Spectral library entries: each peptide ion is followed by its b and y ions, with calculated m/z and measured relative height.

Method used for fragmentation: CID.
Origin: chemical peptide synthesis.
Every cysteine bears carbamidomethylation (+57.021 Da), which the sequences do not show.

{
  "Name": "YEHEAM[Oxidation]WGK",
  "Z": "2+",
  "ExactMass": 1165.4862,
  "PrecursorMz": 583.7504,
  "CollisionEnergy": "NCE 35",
  "productMz": [204.134, 293.113, 390.214, 430.172, 437.697, 502.219, 510.698, 537.249, 559.215, 608.286, 630.252, 737.329, 777.287, 874.388, 963.367, 1003.430, 1020.388],
  "ab": [0.02, 0.04, 0.05, 0.09, 1.00, 0.06, 0.02, 0.04, 0.08, 0.13, 0.04, 0.18, 0.05, 0.16, 0.03, 0.02, 0.04],
  "assignment": ["y2+", "b2+", "y3+", "b3+", "y7++", "y8++", "b8++", "y4+", "b4+", "y5+", "b5+", "y6+", "b6+", "y7+", "b7+", "y8+", "b8+"]
}

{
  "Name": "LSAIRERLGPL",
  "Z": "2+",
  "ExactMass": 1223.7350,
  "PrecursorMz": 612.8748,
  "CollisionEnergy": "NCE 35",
  "productMz": [201.123, 229.155, 272.160, 286.176, 385.245, 399.260, 413.748, 420.756, 470.290, 477.298, 498.801, 512.817, 541.346, 547.327, 555.361, 556.333, 670.388, 684.404, 826.489],
  "ab": [0.01, 0.08, 0.02, 0.04, 0.02, 0.04, 0.10, 0.02, 0.01, 0.03, 0.05, 0.05, 0.06, 0.08, 0.15, 1.00, 0.09, 0.12, 0.01],
  "assignment": ["b2+", "y2+", "b3+", "y3+", "b4+", "y4+", "b7++", "y7++", "b8++", "y8++", "b9++", "y9++", "b5+", "b10++", "y5+", "y10++", "b6+", "y6+", "b7+"]
}

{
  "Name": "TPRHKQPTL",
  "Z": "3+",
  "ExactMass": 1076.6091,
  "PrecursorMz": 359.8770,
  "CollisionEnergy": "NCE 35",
  "productMz": [132.102, 233.150, 246.638, 310.685, 330.202, 374.714, 423.241, 440.262, 473.764, 488.788, 492.268, 586.356, 748.421],
  "ab": [0.25, 0.05, 0.10, 0.50, 0.25, 0.15, 0.08, 0.05, 1.00, 0.27, 0.02, 0.05, 0.02],
  "assignment": ["y1+", "y2+", "b4++", "b5++", "y3+", "b6++", "b7++", "y7++", "b8++", "y8++", "b4+", "y5+", "b6+"]
}

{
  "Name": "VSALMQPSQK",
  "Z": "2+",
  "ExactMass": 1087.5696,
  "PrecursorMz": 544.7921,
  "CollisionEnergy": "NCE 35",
  "productMz": [187.108, 258.145, 359.681, 362.203, 371.229, 416.223, 451.742, 459.256, 495.258, 502.269, 587.315, 630.328, 718.355, 727.381, 814.413, 831.439, 902.476, 942.471, 989.508],
  "ab": [0.06, 0.13, 0.04, 0.04, 0.21, 0.32, 0.23, 1.00, 0.08, 0.30, 0.47, 0.45, 0.94, 0.11, 0.02, 0.26, 0.30, 0.09, 0.08],
  "assignment": ["b2+", "b3+", "y6++", "y3+", "b4+", "y7++", "y8++", "y4+", "y9++", "b5+", "y5+", "b6+", "y6+", "b7+", "b8+", "y7+", "y8+", "b9+", "y9+"]
}

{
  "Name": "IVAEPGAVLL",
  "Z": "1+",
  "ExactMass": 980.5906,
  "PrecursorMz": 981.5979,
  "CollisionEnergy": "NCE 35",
  "productMz": [413.239, 567.314, 569.366, 638.351, 698.408, 737.419, 769.445, 850.503],
  "ab": [0.02, 0.02, 1.00, 0.25, 0.11, 0.93, 0.08, 0.76],
  "assignment": ["b4+", "b6+", "y6+", "b7+", "y7+", "b8+", "y8+", "b9+"]
}

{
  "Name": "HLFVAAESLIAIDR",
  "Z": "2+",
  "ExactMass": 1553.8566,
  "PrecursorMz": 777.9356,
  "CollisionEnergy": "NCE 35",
  "productMz": [251.150, 290.146, 384.706, 394.237, 398.219, 403.230, 428.222, 458.759, 474.267, 484.764, 494.277, 497.287, 529.796, 541.306, 568.324, 579.330, 587.351, 633.366, 639.361, 652.864, 690.880, 700.435, 709.406, 768.404, 787.467, 855.436, 916.510, 968.520, 987.547, 1058.584, 1081.604, 1152.641, 1157.652, 1265.725, 1304.721, 1380.752, 1417.805],
  "ab": [0.21, 0.04, 0.02, 0.01, 0.14, 0.05, 0.02, 0.04, 0.18, 0.02, 0.02, 0.20, 0.03, 0.02, 0.18, 0.02, 0.15, 0.05, 0.14, 0.02, 0.04, 0.12, 0.04, 0.65, 0.19, 0.07, 0.24, 0.06, 0.41, 0.65, 0.17, 0.08, 0.46, 0.06, 1.00, 0.08, 0.07],
  "assignment": ["b2+", "y2+", "b7++", "y7++", "b3+", "y3+", "b8++", "y8++", "y4+", "b9++", "y9++", "b4+", "y10++", "b10++", "b5+", "y11++", "y5+", "b12++", "b6+", "y12++", "b13++", "y6+", "y13++", "b7+", "y7+", "b8+", "y8+", "b9+", "y9+", "y10+", "b10+", "b11+", "y11+", "b12+", "y12+", "b13+", "y13+"]
}

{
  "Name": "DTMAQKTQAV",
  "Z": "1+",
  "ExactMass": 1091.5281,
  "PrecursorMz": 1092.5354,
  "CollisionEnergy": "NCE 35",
  "productMz": [348.122, 418.230, 419.159, 546.325, 547.218, 674.383, 675.313, 745.420, 776.361, 876.461, 904.419, 975.456, 977.508],
  "ab": [0.04, 0.01, 0.13, 0.17, 0.21, 0.10, 0.13, 0.11, 0.58, 0.08, 0.69, 1.00, 0.43],
  "assignment": ["b3+", "y4+", "b4+", "y5+", "b5+", "y6+", "b6+", "y7+", "b7+", "y8+", "b8+", "b9+", "y9+"]
}

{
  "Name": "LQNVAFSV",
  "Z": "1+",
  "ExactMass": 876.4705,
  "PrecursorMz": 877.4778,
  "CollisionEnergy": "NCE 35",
  "productMz": [352.187, 356.193, 423.224, 455.261, 522.292, 526.298, 636.335, 673.367, 760.399],
  "ab": [0.01, 0.06, 0.01, 0.22, 0.04, 0.39, 0.13, 1.00, 0.64],
  "assignment": ["y3+", "b3+", "y4+", "b4+", "y5+", "b5+", "y6+", "b6+", "b7+"]
}

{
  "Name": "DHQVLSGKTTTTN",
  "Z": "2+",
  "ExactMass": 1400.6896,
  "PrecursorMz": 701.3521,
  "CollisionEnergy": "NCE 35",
  "productMz": [234.108, 253.093, 381.152, 436.204, 461.746, 480.220, 537.251, 584.801, 593.304, 635.325, 643.839, 665.346, 680.336, 722.368, 737.358, 809.400, 865.453, 922.484, 966.500, 1021.552, 1067.548, 1149.611, 1168.596, 1269.643],
  "ab": [0.02, 0.28, 0.55, 0.04, 0.11, 0.51, 0.04, 0.19, 0.78, 0.90, 0.62, 0.46, 0.56, 0.58, 0.06, 0.80, 0.07, 1.00, 0.09, 0.62, 0.09, 0.55, 0.15, 0.04],
  "assignment": ["y2+", "b2+", "b3+", "y4+", "y9++", "b4+", "y5+", "b11++", "b5+", "b12++", "y12++", "y6+", "b6+", "y7+", "b7+", "y8+", "b8+", "y9+", "b9+", "y10+", "b10+", "y11+", "b11+", "b12+"]
}

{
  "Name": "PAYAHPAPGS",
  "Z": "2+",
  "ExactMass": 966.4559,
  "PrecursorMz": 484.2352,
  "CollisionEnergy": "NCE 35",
  "productMz": [169.097, 260.124, 319.158, 331.161, 332.160, 354.677, 403.198, 428.214, 431.714, 540.257, 565.273, 636.310, 637.309, 708.346, 799.373, 862.421, 870.410],
  "ab": [0.05, 0.74, 0.01, 0.02, 0.04, 0.09, 0.05, 0.26, 0.13, 0.40, 0.02, 0.05, 0.04, 1.00, 0.22, 0.02, 0.06],
  "assignment": ["b2+", "y3+", "b6++", "y4+", "b3+", "b7++", "b4+", "y5+", "b9++", "b5+", "y6+", "y7+", "b6+", "b7+", "y8+", "b9+", "y9+"]
}

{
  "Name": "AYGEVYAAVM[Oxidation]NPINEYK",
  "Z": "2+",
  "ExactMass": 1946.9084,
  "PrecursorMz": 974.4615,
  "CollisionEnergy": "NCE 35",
  "productMz": [292.129, 310.176, 421.172, 439.219, 520.240, 553.262, 597.795, 633.313, 666.346, 683.304, 714.845, 754.341, 763.398, 764.379, 825.378, 828.901, 857.411, 877.441, 924.446, 938.943, 1024.477, 1071.482, 1123.545, 1185.525, 1194.582, 1265.620, 1282.577, 1395.661, 1428.683, 1509.704, 1527.751, 1638.747, 1801.810],
  "ab": [0.01, 0.08, 0.13, 0.09, 0.14, 0.21, 0.01, 0.01, 0.05, 0.19, 0.03, 0.30, 0.59, 0.19, 0.46, 0.01, 0.07, 0.81, 0.52, 0.02, 1.00, 0.48, 0.86, 0.31, 0.88, 0.70, 0.01, 0.19, 0.60, 0.13, 0.11, 0.22, 0.14],
  "assignment": ["b3+", "y2+", "b4+", "y3+", "b5+", "y4+", "y10++", "y11++", "y5+", "b6+", "y12++", "b7+", "y6+", "y13++", "b8+", "y14++", "y15++", "y7+", "b9+", "y16++", "y8+", "b10+", "y9+", "b11+", "y10+", "y11+", "b12+", "b13+", "y12+", "b14+", "y13+", "b15+", "b16+"]
}

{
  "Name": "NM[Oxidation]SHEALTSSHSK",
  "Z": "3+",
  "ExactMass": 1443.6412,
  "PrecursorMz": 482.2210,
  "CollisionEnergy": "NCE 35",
  "productMz": [234.145, 262.086, 273.138, 308.113, 323.661, 343.632, 371.204, 380.203, 400.174, 415.722, 450.698, 458.236, 545.268, 548.773, 592.289, 606.259, 615.219, 646.315, 649.775, 665.806, 686.256, 759.400, 799.340, 830.437],
  "ab": [0.05, 0.12, 0.05, 0.04, 0.24, 0.13, 0.07, 0.07, 0.15, 0.04, 0.24, 0.20, 0.43, 0.12, 1.00, 0.08, 0.05, 0.63, 0.05, 0.17, 0.20, 0.09, 0.15, 0.03],
  "assignment": ["y2+", "b2+", "y5++", "b5++", "y6++", "b6++", "y3+", "y7++", "b7++", "y8++", "b8++", "y4+", "y5+", "y10++", "y11++", "b11++", "b5+", "y6+", "b12++", "y12++", "b6+", "y7+", "b7+", "y8+"]
}